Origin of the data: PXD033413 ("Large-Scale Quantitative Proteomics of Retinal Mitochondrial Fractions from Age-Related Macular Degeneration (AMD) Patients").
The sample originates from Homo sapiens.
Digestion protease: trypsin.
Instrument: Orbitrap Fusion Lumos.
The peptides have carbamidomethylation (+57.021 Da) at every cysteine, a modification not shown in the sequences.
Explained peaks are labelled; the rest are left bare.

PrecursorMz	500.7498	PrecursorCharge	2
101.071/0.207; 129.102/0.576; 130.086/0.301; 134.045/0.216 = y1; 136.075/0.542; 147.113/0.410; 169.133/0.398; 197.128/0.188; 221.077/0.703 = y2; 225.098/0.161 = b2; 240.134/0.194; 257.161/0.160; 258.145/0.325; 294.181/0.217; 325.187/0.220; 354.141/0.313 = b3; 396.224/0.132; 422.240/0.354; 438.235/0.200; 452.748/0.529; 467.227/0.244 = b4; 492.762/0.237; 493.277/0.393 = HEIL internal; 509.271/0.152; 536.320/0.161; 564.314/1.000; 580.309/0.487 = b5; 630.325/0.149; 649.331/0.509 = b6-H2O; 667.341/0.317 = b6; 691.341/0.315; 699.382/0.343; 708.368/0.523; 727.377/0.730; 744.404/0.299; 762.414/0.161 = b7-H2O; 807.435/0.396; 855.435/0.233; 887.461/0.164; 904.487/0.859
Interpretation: SHEILSISD (confidence 99%)
Modifications: none; Monoisotopic mass: 999.4873 Da; Mass error: -2.2 ppm; Intensity explained: 25%; Protein match: Retinol-binding protein 3 (RBP3, P10745); Neutral mass: 999.485 Da; Termini: one end was not made by the enzyme; Residues the ladder does not order: S1-H2